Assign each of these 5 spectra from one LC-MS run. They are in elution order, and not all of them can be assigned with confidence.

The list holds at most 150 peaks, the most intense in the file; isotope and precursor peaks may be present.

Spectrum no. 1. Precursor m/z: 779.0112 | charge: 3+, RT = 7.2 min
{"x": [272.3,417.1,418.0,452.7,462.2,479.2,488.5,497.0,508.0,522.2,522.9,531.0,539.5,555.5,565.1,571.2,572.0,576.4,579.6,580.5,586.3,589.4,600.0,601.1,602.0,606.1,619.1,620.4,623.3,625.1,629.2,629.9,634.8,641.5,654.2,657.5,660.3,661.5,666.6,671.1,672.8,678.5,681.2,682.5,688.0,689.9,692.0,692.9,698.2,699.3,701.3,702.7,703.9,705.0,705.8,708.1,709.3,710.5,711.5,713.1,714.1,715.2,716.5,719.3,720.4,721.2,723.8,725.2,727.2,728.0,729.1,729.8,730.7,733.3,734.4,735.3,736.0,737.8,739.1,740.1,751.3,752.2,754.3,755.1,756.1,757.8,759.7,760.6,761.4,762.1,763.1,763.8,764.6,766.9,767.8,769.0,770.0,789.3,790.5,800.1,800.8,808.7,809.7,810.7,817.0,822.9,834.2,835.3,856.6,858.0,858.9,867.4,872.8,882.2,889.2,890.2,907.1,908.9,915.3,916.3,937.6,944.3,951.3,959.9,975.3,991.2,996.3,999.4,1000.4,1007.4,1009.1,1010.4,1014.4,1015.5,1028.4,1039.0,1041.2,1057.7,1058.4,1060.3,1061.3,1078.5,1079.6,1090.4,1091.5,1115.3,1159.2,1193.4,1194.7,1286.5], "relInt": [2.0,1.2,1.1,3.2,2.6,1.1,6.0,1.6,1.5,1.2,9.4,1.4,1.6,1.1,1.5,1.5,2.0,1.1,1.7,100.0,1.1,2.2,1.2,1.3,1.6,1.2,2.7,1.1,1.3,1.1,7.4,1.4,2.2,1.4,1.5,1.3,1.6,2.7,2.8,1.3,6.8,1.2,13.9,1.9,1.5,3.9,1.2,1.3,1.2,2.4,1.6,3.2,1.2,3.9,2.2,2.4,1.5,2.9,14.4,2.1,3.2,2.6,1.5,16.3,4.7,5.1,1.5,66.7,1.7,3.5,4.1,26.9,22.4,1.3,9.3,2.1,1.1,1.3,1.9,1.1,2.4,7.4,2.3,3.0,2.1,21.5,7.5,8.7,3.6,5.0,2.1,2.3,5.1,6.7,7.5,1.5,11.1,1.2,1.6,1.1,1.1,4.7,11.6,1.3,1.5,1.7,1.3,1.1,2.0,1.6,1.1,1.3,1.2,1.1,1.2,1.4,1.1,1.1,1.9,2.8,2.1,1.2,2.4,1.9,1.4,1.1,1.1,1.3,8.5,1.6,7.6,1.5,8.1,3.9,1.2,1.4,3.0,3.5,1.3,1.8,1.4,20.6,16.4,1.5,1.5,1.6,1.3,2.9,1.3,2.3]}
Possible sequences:
#1 [TMTpro]-RDEQAAS[Phospho]DPM[Oxidation]DQETVSR (99%)
Calculated monoisotopic mass: 2334.0120 Da | Source protein: Protein MON2 homolog (Mon2, Q80TL7) | Precursor neutral mass: 2334.012 Da
Ion assignments: 462.2 is y4, 522.9 is b7-98^2, 580.5 is b8-98^2, 681.2 is y11^2, 719.3 is y6, 720.4 is y6+i, 766.9 is y14-98^2, 1078.5 is y9, 1079.6 is y9+i, 1193.4 is y10

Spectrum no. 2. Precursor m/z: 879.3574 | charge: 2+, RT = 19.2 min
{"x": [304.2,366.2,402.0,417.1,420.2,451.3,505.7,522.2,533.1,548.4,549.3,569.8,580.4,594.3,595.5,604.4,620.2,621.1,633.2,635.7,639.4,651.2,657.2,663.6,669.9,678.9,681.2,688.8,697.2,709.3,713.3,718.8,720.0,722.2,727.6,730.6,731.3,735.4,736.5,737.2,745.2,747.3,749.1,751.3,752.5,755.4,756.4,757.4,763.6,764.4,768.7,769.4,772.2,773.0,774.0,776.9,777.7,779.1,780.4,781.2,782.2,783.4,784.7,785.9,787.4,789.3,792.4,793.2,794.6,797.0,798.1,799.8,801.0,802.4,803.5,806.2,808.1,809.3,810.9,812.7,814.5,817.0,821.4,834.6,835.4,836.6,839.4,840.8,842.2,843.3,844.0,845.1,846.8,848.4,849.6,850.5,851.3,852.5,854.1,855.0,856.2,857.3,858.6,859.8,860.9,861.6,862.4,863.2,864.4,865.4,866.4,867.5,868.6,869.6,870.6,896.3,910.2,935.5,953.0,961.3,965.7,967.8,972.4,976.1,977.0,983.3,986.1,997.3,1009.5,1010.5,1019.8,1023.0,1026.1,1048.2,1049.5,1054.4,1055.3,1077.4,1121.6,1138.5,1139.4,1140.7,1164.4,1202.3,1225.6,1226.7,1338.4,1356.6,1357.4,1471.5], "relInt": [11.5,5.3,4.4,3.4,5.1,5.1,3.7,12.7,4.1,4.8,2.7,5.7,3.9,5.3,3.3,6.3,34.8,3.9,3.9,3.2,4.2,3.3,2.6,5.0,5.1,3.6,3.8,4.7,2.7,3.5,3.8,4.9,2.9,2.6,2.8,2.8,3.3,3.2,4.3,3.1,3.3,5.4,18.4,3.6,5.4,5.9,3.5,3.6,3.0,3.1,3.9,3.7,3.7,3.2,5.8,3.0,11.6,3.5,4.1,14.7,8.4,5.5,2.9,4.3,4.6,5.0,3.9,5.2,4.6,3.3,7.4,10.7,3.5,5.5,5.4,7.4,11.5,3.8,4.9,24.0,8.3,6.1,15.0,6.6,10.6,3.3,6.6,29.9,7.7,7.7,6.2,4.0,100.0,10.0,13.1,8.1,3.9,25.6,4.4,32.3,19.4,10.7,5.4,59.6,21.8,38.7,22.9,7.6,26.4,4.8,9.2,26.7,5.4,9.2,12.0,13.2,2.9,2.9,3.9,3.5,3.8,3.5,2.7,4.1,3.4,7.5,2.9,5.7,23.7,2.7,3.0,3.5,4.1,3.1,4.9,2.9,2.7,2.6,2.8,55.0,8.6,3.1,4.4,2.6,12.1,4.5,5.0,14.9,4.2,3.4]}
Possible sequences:
#1 [TMTpro]-DSSSTNLESMDT[Phospho]S (75%)
#2 [TMTpro]-DSSSTNLESMDTS[Phospho] (25%)
The peaks do not settle the modification site.
Source protein: Cullin-associated NEDD8-dissociated protein 1 (Cand1, Q6ZQ38) | Precursor neutral mass: 1756.700 Da
Ion assignments (best match): 304.2 is y3-98, 402.0 is y3, 420.2 is b1, 522.2 is y5-98, 533.1 is y4, 594.3 is b3, 620.2 is y5, 621.1 is y5+i, 651.2 is y6-98, 681.2 is b4, 749.1 is y6, 870.6 is prec-18^2, 896.3 is b6, 1009.5 is b7, 1010.5 is b7+i, 1077.4 is y9, 1121.6 is b8-17, 1138.5 is b8, 1139.4 is b8+i, 1164.4 is y10, 1225.6 is b9, 1226.7 is b9+i, 1338.4 is y12, 1356.6 is b10, 1357.4 is b10+i, 1471.5 is b11

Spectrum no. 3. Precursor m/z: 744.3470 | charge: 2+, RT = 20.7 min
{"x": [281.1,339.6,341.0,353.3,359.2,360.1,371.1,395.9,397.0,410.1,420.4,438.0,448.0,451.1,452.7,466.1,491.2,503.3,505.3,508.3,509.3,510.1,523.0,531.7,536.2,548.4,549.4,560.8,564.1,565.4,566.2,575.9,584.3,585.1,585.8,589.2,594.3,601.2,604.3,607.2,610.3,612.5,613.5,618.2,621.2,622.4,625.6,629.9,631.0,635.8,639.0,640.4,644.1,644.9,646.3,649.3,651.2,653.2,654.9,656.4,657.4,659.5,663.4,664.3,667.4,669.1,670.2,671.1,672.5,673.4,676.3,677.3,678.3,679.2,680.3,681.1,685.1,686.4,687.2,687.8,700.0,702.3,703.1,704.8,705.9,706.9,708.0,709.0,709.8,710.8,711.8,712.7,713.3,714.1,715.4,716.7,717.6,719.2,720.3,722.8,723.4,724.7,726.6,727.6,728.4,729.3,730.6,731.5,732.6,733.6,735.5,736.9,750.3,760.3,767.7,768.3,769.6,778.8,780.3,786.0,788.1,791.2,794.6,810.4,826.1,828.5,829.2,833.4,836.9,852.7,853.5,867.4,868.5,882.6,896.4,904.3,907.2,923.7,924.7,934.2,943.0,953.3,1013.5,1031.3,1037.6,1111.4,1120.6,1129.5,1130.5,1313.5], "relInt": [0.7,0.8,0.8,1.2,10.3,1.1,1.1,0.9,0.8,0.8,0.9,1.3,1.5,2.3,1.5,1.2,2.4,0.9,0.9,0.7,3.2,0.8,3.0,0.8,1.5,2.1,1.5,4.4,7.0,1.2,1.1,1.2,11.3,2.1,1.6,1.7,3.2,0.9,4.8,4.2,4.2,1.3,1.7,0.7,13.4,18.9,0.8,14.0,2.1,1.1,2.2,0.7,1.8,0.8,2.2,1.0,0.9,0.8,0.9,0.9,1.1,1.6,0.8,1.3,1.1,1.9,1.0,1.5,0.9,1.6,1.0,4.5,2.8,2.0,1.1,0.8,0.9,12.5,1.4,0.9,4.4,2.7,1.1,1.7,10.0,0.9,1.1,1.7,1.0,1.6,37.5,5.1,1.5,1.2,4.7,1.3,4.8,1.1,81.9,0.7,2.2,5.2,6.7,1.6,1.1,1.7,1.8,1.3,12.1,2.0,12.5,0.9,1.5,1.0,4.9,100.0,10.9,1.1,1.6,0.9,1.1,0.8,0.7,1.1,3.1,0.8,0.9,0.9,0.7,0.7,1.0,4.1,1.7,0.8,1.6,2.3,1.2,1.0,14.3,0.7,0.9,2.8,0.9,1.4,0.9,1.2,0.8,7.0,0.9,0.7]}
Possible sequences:
#1 [Acetyl]-ASS[Phospho]PVGVPSPQPSR (65%)
#2 [Acetyl]-AS[Phospho]SPVGVPSPQPSR (35%)
The peaks do not settle the modification site.
Source protein: Serine/threonine-protein kinase Sgk2 (Sgk2, Q9QZS5) | Precursor neutral mass: 1486.679 Da
Ion assignments (best match): 359.2 is y3, 360.1 is y3+i, 560.8 is y11^2, 564.1 is b5, 584.3 is y5, 621.2 is b6, 622.4 is b7-98, 639.0 is y13-98^2, 702.3 is b7-18, 703.1 is b7-18+i, 720.3 is b7, 735.5 is prec-18^2, 768.3 is y7, 867.4 is y8, 868.5 is y8+i, 904.3 is b9, 924.7 is y9, 1129.5 is b11, 1130.5 is b11+i

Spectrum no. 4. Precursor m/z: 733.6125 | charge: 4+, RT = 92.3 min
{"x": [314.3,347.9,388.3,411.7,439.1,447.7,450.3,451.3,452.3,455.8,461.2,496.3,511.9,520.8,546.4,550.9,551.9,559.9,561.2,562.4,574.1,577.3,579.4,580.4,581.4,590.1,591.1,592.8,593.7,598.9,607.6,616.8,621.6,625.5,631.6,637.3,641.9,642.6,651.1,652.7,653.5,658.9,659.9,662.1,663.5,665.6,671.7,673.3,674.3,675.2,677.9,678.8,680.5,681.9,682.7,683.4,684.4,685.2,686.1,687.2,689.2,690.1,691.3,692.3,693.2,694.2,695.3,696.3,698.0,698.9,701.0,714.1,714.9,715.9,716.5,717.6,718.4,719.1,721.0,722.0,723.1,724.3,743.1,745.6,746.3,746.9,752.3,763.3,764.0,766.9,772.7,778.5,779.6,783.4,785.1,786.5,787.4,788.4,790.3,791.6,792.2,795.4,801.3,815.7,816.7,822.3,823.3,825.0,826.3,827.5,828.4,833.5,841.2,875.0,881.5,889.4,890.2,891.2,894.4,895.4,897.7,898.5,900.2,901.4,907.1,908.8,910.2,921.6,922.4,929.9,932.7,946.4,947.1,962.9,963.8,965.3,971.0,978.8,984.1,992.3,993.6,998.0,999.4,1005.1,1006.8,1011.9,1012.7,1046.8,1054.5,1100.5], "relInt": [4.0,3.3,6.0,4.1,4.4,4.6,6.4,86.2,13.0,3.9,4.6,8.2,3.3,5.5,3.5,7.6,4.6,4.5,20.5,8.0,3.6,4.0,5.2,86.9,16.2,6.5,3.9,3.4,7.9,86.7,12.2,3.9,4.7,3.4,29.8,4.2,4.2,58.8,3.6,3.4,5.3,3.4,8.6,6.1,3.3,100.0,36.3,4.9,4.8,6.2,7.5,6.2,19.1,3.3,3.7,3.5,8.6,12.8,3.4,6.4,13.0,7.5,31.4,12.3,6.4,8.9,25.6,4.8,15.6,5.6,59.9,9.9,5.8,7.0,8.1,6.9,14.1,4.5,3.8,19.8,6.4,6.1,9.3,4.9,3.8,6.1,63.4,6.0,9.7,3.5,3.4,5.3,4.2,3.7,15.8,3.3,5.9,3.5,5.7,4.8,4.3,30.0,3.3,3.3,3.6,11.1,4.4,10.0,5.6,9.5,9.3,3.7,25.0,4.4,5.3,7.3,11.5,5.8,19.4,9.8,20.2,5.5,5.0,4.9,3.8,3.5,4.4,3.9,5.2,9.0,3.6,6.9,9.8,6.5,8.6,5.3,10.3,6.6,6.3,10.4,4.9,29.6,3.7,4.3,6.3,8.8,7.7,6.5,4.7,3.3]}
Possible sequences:
#1 [TMTpro]-QM[Oxidation]NMS[Phospho]PPPGNAGPVIMSLEEK[TMTpro] (65%)
#2 [TMTpro]-QMNM[Oxidation]S[Phospho]PPPGNAGPVIMSLEEK[TMTpro] (25%)
The peaks do not settle the modification site.
Precursor neutral mass: 2930.421 Da
Ion assignments (best match): 451.3 is y1, 452.3 is y1+i, 580.4 is y2, 581.4 is y2+i, 694.2 is b3, 743.1 is b12-98^2, 822.3 is y4, 823.3 is y4+i, 825.0 is y13^2, 841.2 is b14-98^2, 890.2 is b14^2, 894.4 is b5-98, 895.4 is b5-98+i, 897.7 is b15-98^2, 971.0 is y16^2, 992.3 is b5, 1011.9 is b16^2

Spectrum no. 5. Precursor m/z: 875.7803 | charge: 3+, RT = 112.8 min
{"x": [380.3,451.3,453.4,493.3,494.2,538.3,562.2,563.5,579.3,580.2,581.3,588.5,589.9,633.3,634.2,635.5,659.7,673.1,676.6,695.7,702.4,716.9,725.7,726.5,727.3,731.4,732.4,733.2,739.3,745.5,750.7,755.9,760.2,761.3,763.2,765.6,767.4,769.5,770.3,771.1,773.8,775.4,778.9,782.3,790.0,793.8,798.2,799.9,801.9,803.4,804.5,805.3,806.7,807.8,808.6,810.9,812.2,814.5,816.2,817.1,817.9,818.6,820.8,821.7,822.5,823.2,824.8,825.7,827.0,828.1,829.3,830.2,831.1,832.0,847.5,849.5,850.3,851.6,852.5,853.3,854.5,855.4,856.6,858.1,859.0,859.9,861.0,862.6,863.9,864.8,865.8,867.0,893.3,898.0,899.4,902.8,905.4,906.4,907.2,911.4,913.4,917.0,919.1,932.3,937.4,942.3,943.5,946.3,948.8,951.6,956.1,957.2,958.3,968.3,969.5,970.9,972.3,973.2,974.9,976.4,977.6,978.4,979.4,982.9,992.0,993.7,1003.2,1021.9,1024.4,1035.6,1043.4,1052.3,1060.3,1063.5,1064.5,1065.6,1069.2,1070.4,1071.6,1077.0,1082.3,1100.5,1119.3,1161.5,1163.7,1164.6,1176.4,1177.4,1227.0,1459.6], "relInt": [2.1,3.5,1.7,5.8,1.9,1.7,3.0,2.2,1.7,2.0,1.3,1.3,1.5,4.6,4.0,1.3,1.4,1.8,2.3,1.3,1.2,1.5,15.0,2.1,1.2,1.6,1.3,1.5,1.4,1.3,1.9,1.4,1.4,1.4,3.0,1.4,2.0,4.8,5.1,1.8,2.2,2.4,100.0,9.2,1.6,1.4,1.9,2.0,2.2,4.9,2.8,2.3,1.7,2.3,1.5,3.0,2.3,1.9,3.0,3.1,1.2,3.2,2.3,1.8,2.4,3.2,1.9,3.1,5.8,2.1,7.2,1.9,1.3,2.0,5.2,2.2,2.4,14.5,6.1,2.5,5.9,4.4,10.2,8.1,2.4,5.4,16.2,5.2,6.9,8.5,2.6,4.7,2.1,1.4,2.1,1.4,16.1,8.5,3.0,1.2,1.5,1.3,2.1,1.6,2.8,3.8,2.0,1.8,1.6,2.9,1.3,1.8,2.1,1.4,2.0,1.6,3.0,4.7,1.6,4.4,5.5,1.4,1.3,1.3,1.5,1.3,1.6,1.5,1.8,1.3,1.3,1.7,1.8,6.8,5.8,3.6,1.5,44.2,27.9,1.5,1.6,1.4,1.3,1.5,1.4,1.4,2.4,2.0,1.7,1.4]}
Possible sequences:
#1 [TMTpro]-S[Phospho]IEDLQPPNALSAPFTNSLAR (90%)
Calculated monoisotopic mass: 2624.3172 Da | Source protein: Formin-like protein 3 (Fmnl3, Q6ZPF4) | Precursor neutral mass: 2624.319 Da
Ion assignments: 725.7 is b10^2, 778.9 is y15^2, 782.3 is b11^2, 829.3 is b4, 830.2 is b4+i, 861.0 is b13^2, 905.4 is y8, 906.4 is y8+i, 942.3 is b5, 943.5 is b5+i, 976.4 is y9, 1063.5 is y10, 1070.4 is b6, 1071.6 is b6+i

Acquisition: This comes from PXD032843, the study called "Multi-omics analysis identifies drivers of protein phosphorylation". This one is from Mus musculus. Sample conditions: strain: Collaborative Cross strains (mixed in multiplex); material: kidney; treatment: fasted 6 hours; extract: Fe-NTA phosphopeptide enrichment; multiplexed samples: male and female mice of 58 Collaborative Cross strains plus pooled reference. The protease here was trypsin. MS2 fragmentation method: CID. Low-resolution MS/MS; allow 0.5 m/z on fragment masses.